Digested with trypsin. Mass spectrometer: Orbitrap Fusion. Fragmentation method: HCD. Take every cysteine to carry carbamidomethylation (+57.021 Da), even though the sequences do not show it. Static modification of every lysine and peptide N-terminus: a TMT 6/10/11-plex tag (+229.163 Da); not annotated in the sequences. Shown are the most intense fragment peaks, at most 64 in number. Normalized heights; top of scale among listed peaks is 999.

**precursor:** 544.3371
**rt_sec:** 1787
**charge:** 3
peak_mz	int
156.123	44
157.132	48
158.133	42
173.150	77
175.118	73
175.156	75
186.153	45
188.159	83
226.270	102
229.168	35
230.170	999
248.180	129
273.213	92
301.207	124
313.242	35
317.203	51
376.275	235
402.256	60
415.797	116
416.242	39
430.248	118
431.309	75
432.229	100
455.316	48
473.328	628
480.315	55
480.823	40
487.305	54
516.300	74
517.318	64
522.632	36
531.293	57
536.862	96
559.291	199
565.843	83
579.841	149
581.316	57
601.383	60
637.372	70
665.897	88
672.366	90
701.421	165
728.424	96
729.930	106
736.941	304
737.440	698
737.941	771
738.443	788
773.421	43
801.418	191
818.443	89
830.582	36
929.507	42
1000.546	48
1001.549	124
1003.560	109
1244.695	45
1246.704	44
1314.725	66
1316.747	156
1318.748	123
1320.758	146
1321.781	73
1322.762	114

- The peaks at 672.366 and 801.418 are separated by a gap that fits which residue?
  Gap of 129.052 observed, consistent with residue mass 129.043 for glutamate (E).

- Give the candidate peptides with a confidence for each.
  AEELEKPK, probability 99%

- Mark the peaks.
  tag ion = 230.170, a1 = 273.213, b1 = 301.207, y1 = 376.275, a2 = 402.256, y3++ = 415.797, b2 = 430.248, y2-H2O = 455.316, y2 = 473.328, y4++ = 480.315, a3 = 531.293, y5++ = 536.862, b3 = 559.291, b6++ = 579.841, y6++ = 601.383, y7++ = 665.897, b4 = 672.366, a5 = 773.421, b5 = 801.418, y3 = 830.582